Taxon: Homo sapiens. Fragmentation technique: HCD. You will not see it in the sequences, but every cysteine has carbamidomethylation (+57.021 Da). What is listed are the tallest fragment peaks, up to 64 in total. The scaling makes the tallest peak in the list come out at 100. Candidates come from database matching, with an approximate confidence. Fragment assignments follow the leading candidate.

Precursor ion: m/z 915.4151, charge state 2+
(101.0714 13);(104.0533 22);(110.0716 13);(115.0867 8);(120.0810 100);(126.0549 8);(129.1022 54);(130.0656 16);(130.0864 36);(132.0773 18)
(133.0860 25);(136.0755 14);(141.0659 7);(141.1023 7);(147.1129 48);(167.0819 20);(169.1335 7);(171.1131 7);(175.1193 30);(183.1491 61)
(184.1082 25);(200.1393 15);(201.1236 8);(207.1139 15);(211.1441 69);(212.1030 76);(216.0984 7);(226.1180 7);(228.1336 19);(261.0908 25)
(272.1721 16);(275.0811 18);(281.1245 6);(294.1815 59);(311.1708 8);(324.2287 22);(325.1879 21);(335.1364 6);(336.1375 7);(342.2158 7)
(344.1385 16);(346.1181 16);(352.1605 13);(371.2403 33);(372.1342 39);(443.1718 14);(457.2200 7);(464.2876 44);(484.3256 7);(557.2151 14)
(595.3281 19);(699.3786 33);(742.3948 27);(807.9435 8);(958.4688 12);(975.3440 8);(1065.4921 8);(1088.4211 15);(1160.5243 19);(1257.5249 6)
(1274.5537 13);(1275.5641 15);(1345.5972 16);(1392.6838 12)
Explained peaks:
| m/z | ion |
|---|---|
| 147.1129 | y1 |
| 294.1815 | y2 |
| 464.2876 | y4 |
| 595.3281 | y5 |
| 742.3948 | y6 |
| 958.4688 | y8 |
| 1160.5243 | y10 |
| 1274.5537 | y11 |
| 1345.5972 | y12 |
| 211.1441 | b2 |
| 325.1879 | b3 |
| 1088.4211 | b10 |
| 129.1022 | y1-H2O |
| 130.0864 | y1-NH3 |
| 183.1491 | a2 |
| 171.1131 | internal GL |
| 184.1082 | internal PN-CO |
| 212.1030 | internal PN |
| 275.0811 | internal NC |
| 336.1375 | internal FMG |
| 346.1181 | internal NCA |
| 372.1342 | internal PNC |
| 443.1718 | internal PNCA |
| 557.2151 | internal PNCAN |
| 104.0533 | immonium M |
| 120.0810 | immonium F |
| 1275.5641 | y11 13C |
Top hit: LPNCANSDTDFMGLFK (confident, 99%)
Modified residues: only the fixed ones | Formula: C79H120N20O26S2 | Calculated mass: 1828.8124 Da | Intensity explained: 64% | Protein: Beta/gamma crystallin domain-containing protein 1 (CRYBG1, Q9Y4K1) | Taxon: Homo sapiens